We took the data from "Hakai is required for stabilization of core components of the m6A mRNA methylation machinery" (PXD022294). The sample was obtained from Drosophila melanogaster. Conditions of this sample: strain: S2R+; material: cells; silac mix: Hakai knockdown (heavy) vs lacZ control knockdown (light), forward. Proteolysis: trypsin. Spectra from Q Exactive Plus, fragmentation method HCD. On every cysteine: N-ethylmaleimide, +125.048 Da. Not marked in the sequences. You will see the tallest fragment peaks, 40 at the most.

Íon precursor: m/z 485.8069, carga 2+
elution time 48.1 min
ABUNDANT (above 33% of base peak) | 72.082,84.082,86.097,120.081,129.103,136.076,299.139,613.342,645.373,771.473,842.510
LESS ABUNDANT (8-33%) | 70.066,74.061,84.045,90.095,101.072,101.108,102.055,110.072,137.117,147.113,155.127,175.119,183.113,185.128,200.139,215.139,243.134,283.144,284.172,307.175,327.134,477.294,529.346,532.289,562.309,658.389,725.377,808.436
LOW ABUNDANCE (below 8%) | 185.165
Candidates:
#1 KALELQIR (99%)
Modified residues: none | Formula: C43H79N13O12 | Share of listed intensity explained: 38% | Cleavages seen: 5 of 7 | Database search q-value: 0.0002 | Protein's organism: Drosophila melanogaster | Measured neutral mass: 969.599 Da
Peak labels:
| m/z | ion |
|---|---|
| 175.119 | y1 |
| 529.346 | y4 |
| 658.389 | y5 |
| 771.473 | y6 |
| 842.510 | y7 |
| 200.139 | b2 |
| 183.113 | b2-NH3 |
| 101.108 | a1 |
| 477.294 | precursor-NH3++ |
| 84.045 | immonium E-H2O |
| 84.082 | immonium K-NH3 |
| 86.097 | immonium L/I |
| 101.072 | immonium Q |
| 102.055 | immonium E |